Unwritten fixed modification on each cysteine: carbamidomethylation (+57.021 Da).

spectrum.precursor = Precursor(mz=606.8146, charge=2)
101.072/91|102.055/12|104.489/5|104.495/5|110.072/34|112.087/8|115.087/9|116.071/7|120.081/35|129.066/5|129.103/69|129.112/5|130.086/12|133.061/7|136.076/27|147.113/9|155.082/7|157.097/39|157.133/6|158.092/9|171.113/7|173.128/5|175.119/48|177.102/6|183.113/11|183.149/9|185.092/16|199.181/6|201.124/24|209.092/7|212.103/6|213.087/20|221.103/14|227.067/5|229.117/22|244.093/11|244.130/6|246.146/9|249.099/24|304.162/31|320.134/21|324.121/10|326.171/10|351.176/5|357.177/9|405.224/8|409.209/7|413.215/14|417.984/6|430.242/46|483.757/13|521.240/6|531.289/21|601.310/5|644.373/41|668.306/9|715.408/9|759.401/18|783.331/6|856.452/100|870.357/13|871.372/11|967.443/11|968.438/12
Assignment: LDQPDLTPSAR 0.99
Formula: C51H85N15O19; Intensity explained: 44%; Backbone bonds with an ion: 7 of 10; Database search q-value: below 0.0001; From protein: Glutamate--cysteine ligase (gshA, Q7WES2); Protein positions: 435-445; Species: Bordetella bronchiseptica
Identified fragments: 856.452 y(8), 101.072 imm(Q), 175.119 y(1), 430.242 y(4), 644.373 y(6), 201.124 a(2), 229.117 b(2), 531.289 y(5), 759.401 y(7), 413.215 y(4)-NH3, 483.757 y(9)-H2O++, 326.171 PDL internal, 357.177 b(3), 158.092 y(1)-NH3, 112.087 imm(R-NH3), 129.112 imm(R)

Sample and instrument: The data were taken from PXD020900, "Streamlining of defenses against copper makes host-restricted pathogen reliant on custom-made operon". Sample species: Bordetella bronchiseptica. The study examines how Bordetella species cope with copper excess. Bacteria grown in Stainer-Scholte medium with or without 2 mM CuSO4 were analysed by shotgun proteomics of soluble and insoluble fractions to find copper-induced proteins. The sample: material: cells; medium: Stainer-Scholte medium. Peptides were generated by digestion with trypsin. The mass spectrometer used for acquisition was Q Exactive.